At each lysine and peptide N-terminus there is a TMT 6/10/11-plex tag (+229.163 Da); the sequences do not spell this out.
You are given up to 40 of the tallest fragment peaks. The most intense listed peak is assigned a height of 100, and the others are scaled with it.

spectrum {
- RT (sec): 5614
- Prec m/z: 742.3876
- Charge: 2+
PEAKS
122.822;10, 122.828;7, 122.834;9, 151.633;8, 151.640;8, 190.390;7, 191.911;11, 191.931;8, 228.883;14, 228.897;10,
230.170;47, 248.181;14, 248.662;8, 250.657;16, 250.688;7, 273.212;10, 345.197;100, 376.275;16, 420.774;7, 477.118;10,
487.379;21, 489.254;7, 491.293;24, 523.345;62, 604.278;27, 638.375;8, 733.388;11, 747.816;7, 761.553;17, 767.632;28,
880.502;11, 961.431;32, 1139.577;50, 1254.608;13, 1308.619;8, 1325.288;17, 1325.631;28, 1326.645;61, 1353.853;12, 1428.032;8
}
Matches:
1. N[Deamidated]GSDELDFK | 0.99
Mods: deamidation on N1
Molecular formula: C59[13C]8H104N12[15N]2O23
Share of listed intensity explained: 48%
Bonds covered: 6 of 8
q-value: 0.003
Protein match: Phosphatidylglycerol lysyltransferase (mprF, A0A5P5Z9T2)
Residues the ladder does not order: G2-S3, E5-L6
Annotated peaks: {"b1": 345.197, "y2": 523.345, "y8": 1139.577, "cleaved tag": 230.170, "b7": 961.431, "b4": 604.278, "y1": 376.275, "precursor-18(2+)": 733.388, "y5": 880.502, "y3": 638.375, "b3": 489.254}

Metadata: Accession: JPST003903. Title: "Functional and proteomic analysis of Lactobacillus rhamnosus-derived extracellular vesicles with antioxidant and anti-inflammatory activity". Organism(s): Lacticaseibacillus rhamnosus. Sample conditions: strain: BS-Pro-8 (KCTC 15876BP); material: bacterial vesicles (extracellular vesicles and cell-derived vesicles, pooled); method: TMT 6-plex, nano-LC C18, Orbitrap Exploris 480; tmt channels: extracellular vesicles and cell-derived vesicles. The digest was prepared with trypsin. These are HCD spectra.